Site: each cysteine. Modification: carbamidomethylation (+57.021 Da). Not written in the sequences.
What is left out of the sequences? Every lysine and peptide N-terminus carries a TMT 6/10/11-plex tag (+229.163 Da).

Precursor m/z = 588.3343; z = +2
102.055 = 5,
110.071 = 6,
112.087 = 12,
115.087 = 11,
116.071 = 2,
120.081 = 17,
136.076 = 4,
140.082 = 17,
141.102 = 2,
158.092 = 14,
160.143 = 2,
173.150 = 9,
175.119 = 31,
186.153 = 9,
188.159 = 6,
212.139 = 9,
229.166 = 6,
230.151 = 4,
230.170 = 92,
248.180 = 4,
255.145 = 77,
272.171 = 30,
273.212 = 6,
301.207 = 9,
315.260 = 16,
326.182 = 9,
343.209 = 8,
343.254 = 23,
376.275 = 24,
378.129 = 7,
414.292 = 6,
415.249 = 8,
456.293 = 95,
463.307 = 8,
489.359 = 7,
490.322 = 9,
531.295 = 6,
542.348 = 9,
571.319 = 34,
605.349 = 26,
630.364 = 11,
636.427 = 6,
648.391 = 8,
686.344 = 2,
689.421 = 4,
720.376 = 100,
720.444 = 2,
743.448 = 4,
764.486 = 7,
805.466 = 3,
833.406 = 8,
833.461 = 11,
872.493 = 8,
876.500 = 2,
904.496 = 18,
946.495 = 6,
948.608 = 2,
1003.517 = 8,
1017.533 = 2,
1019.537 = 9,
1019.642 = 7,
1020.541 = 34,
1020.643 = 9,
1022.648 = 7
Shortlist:
  LFDDIAPR (prob. 0.99)
Modifications: only the fixed ones
Precursor mass error: -0.7 ppm
Bond coverage: 7 of 7
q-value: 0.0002
Observed mass: 1174.654 Da
Residues whose order the peaks leave open: none
Assignments: imm R-NH3 (112.087), imm F (120.081), y1-NH3 (158.092), y1 (175.119), cleaved tag (230.170), y2-NH3 (255.145), y2 (272.171), a1 (315.260), y3-NH3 (326.182), y3 (343.209), b1 (343.254), internal FDD (378.129), y4 (456.293), b2 (490.322), y5 (571.319), b3 (605.349), y6 (686.344), b4 (720.376), a5 (805.466), b5 (833.461), a6 (876.500), b6 (904.496)

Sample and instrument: Cleavage enzyme: trypsin. For these measurements the instrument was Q Exactive and fragmentation was done by HCD.